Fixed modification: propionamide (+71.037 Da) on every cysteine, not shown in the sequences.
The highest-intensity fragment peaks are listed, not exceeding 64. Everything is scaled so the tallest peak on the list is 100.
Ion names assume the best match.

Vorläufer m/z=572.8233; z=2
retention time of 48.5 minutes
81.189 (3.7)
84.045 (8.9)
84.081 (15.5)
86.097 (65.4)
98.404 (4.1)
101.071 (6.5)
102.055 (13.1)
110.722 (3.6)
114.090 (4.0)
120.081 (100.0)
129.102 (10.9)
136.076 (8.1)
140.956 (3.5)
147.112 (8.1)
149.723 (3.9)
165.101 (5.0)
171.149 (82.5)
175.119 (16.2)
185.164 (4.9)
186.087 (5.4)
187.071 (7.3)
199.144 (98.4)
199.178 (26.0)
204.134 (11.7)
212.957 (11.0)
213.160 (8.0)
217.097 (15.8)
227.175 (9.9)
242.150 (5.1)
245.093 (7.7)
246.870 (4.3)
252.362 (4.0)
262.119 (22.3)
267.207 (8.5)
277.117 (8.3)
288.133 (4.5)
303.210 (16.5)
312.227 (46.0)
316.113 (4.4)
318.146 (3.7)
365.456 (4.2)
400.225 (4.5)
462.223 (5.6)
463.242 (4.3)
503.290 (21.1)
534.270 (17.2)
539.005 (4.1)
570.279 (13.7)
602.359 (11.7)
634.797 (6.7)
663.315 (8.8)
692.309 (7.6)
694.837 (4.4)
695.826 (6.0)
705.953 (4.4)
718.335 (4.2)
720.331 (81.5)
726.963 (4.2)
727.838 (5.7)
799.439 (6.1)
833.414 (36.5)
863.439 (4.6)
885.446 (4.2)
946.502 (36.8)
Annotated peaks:
y1 +K	147.112
y2 +G	204.134
y5 +GCV	534.270
y6 +E	663.315
y7 +G	720.331
y8 +L	833.414
y9 +L	946.502
b2 +VV	199.144
b3 +L	312.227
y1-H2O	129.102
a2	171.149
internal-VL-CO	185.164
internal-GE	187.071
internal-VL	213.160
internal-LL	227.175
imm(E-H2O)	84.045
imm(K-NH3)	84.081
imm(L/I)	86.097
imm(E)	102.055
Likeliest peptide: VVLLGEGCVGK
Probability: 0.99
Modified residues: only the fixed ones
Chemical formula: C50H89N13O15S
Monoisotopic mass: 1143.6322 Da
Error: -0.1 ppm
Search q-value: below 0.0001
Precursor neutral mass: 1143.632 Da
Residues the ladder does not order: G7-V9

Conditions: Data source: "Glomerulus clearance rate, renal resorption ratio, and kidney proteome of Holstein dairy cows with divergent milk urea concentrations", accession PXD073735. This one is from Bos taurus. Experimental condition: strain: German Holstein; material: kidney cortex and medulla; medium: total mixed ration, 15% crude protein. The digesting enzyme was trypsin. The mass spectrometer used for acquisition was Q Exactive HF.